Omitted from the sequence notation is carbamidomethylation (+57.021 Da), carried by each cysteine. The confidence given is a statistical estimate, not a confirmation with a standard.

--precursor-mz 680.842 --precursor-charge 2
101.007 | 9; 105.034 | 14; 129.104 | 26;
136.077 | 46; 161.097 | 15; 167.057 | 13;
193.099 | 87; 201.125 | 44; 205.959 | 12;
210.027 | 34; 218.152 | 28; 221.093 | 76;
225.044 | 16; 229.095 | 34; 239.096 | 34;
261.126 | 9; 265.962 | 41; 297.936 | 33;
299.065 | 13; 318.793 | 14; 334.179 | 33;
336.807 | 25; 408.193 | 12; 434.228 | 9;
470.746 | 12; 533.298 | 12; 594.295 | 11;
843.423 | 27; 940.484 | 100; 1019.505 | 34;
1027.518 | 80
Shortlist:
1) GYISPYFVTDAK - firm
Elemental formula: C65H93N13O19
Monoisotopic mass: 1359.6711 Da
Explained intensity: 60%
Bond coverage: 6 of 11
Identified fragments: 218.152 [y2], 434.228 [y4], 533.298 [y5], 940.484 [y8], 470.746 [y8 2+], 1027.518 [y9], 221.093 [b2], 334.179 [b3], 129.104 [y1-H2O], 201.125 [y2-NH3], 193.099 [a2], 261.126 [PY internal], 408.193 [PYF internal], 136.077 [imm Y]

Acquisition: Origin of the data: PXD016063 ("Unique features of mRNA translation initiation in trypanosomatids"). The study covers Leishmania tarentolae and Trypanosoma cruzi strain CL Brener. The study determines the cryo-EM structure of the 43S pre-initiation complex from Trypanosoma cruzi and compares features with mammals. Mass spectrometry identified the protein composition of purified initiation complexes, including a kinetoplastid-specific DDX60-like helicase. Protease used: trypsin. The instrument in this experiment was Q Exactive.